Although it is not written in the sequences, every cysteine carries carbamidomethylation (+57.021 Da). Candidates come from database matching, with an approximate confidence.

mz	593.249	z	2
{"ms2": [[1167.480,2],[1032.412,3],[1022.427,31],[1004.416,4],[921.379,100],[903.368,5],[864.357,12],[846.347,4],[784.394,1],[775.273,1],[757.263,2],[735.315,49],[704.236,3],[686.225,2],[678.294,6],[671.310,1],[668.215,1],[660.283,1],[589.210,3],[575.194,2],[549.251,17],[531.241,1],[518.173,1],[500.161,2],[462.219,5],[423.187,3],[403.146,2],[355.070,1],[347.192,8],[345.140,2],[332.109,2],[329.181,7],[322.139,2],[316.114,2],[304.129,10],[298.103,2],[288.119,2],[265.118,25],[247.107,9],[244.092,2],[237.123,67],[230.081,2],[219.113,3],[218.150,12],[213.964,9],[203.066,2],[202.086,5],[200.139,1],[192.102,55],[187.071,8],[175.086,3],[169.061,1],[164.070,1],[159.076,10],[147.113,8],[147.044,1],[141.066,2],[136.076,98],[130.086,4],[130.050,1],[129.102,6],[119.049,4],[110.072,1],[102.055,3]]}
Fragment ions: 147.11 (y1 +K); 218.15 (y2 +A); 347.19 (y3 +E); 462.22 (y4 +D); 549.25 (y5 +S); 678.29 (y6 +E); 735.32 (y7 +G); 864.36 (y8 +E); 921.38 (y9 +G); 1022.43 (y10 +T); 265.12 (b2 +YT); 322.14 (b3 +G); 129.10 (y1-H2O); 130.09 (y1-NH3); 200.14 (y2-H2O); 329.18 (y3-H2O); 531.24 (y5-H2O); 660.28 (y6-H2O); 846.35 (y8-H2O); 903.37 (y9-H2O); 1004.42 (y10-H2O); 247.11 (b2-H2O); 304.13 (b3-H2O); 237.12 (a2); 141.07 (internal TG-H2O); 159.08 (internal TG); 169.06 (internal GE-H2O); 187.07 (internal GE); 203.07 (internal SD); 244.09 (internal GEG); 288.12 (internal TGE); 298.10 (internal EGE-H2O); 316.11 (internal EGE); 332.11 (internal ESD); 345.14 (internal TGEG); 403.15 (internal EGES); 102.06 (imm. E); 136.08 (imm. Y)
First choice: YTGEGESDEAK (very strong)
Molecular formula: C48H72N12O23; Calculated mass: 1184.4833 Da; Bond coverage: 10 of 10; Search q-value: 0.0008; Neutral mass: 1184.483 Da

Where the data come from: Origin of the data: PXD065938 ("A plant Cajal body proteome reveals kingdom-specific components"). Material from Nicotiana benthamiana was analysed. Recorded for this sample: material: leaf; extract: streptavidin-enriched biotinylated proteins; treatment: biotin labelling; method: Q Exactive HF, top7; pooled peak list. Proteolysis: trypsin. Multiply charged fragments may be listed at their singly charged m/z, since the data were charge-deconvoluted.